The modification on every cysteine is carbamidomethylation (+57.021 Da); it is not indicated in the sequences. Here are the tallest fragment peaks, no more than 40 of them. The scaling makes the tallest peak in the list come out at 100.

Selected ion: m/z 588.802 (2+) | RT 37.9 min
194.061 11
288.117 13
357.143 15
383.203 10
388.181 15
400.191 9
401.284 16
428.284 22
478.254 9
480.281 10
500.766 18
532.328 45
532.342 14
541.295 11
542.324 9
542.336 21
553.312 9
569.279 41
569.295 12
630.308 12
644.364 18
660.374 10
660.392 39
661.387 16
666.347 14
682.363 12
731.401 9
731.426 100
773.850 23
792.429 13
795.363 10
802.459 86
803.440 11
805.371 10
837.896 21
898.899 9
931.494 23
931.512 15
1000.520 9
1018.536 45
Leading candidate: SASEAAQMILR
Chance of being right: 99%
Could also be: none
Calculated monoisotopic mass: 1175.5969 Da
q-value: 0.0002
Protein's organism: Candidatus Lokiarchaeum
Residues the ladder does not order: S1-A2, I9-R11
Fragment annotation: int ASE = 288.12, b4-H2O = 357.14, y3 = 401.28, y9-H2O²⁺ = 500.77, y4 = 532.33, y5 = 660.39, y6 = 731.43, y7 = 802.46, y8 = 931.49, y9-H2O = 1000.52, y9 = 1018.54

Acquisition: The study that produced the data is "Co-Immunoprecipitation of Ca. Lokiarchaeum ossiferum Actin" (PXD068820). Sample from Candidatus Lokiarchaeum ossiferum. Recorded for this sample: material: formaldehyde-crosslinked cell lysate; treatment: IgG beads (control); extract: immunoprecipitation, on-bead digest. The proteins were cleaved with trypsin. The instrument used was timsTOF HT.